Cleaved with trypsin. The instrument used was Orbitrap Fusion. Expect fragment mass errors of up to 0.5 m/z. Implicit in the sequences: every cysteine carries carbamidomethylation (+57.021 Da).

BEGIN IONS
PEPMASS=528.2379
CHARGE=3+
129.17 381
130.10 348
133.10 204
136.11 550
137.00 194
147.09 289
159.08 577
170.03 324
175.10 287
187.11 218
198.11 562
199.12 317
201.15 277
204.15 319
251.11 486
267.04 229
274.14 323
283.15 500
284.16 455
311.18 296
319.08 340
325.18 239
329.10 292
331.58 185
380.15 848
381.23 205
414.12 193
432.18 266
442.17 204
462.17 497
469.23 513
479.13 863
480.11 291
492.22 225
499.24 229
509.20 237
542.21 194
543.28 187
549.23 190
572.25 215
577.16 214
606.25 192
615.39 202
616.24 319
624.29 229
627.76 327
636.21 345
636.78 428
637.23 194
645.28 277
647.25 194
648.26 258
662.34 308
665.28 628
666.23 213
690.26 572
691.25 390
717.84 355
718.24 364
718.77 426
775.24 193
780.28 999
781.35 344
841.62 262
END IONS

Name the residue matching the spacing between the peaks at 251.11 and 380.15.
That is a gap of 129.04, so it matches glutamate (E) (residue mass 129.04).

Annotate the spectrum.
- 147.09: y1 +K
- 204.15: y2 +G
- 319.08: y3 +D
- 479.13: y4 +C
- 665.28: y5 +W
- 780.28: y6 +D
- 251.11: b2 +LH
- 380.15: b3 +E
- 718.77: b11²⁺
- 187.11: y2-NH3
- 647.25: y5-H2O
- 648.26: y5-NH3
- 509.20: b4-H2O
- 499.24: a4
- 690.26: b5 or b10²⁺
- 136.11: imm. Y
- 159.08: imm. W
- 381.23: b3 13C
- 480.11: y4 13C
- 666.23: y5 13C
- 781.35: y6 13C

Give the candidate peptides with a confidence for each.
LHEFYLDWCDGK
How sure: very high

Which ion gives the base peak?
The annotation at m/z 780.28 is y6, which stands for the last 6 residues (DWCDGK), charge 1+.

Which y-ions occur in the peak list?
y1, y2, y3, y4, y5 and y6.

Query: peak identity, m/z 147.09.
Identity of m/z 147.09: y1 - the last residue (K), charge 1+.

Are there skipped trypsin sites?
It has none.